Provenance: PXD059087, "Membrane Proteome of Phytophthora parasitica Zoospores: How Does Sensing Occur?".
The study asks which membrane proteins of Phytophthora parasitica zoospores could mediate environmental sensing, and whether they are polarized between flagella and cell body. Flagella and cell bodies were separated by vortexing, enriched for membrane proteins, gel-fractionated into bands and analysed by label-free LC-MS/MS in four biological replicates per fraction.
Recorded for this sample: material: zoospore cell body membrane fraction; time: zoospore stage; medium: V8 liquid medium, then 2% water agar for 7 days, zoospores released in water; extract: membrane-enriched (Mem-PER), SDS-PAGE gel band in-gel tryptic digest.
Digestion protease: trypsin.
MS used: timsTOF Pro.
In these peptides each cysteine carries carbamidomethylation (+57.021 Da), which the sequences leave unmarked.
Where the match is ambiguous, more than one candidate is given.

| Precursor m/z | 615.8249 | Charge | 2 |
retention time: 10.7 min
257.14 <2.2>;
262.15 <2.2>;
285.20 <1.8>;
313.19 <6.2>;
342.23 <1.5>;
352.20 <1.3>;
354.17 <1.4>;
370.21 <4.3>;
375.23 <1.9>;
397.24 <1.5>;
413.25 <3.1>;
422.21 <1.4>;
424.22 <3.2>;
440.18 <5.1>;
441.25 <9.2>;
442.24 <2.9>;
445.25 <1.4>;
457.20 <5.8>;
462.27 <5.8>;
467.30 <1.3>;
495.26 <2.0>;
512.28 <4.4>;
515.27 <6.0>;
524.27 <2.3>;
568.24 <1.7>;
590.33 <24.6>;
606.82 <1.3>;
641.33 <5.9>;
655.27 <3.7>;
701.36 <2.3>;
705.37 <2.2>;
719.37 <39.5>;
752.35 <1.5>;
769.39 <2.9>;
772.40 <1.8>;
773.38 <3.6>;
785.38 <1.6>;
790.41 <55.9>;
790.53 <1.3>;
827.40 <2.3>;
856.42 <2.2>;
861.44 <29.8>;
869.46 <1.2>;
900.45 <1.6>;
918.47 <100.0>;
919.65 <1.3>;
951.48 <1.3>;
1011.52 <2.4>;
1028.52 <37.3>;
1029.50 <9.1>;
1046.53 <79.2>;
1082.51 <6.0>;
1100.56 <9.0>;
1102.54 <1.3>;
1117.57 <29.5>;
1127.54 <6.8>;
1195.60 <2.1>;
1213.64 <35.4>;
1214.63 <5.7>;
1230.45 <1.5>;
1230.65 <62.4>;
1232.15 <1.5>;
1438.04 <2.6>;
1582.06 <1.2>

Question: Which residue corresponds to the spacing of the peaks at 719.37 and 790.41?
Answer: The peaks are 71.04 apart, matching alanine (A) with residue mass 71.04.

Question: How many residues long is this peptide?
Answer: Length: 12 residues.

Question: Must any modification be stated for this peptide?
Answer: No, there is none to report.

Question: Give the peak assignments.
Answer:
262.15: y2
375.23: y3
462.27: y4
590.33: y5
719.37: y6
790.41: y7
861.44: y8
918.47: y9
1046.53: y10
1117.57: y11
313.19: b3
370.21: b4
441.25: b5
512.28: b6
641.33: b7
769.39: b8
856.42: b9
445.25: y4-NH3
701.36: y6-H2O
772.40: y7-H2O
773.38: y7-NH3
422.21: y8-H2O++
900.45: y9-H2O
1028.52: y10-H2O
1029.50: y10-NH3
352.20: b4-H2O
424.22: b5-NH3
495.26: b6-NH3
752.35: b8-NH3
951.48: b10-H2O
285.20: a3
413.25: a5
606.82: p-H2O++
1230.65: p

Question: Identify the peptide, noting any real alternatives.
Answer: LAQGAAEQSLSR (prob. 99%)

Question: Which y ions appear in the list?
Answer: y2, y3, y4, y5, y6, y7, y8, y9, y10 and y11.

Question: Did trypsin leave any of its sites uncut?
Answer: Zero.

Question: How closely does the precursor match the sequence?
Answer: Using the theoretical m/z of 615.8255, one obtains an error of -0.9 ppm.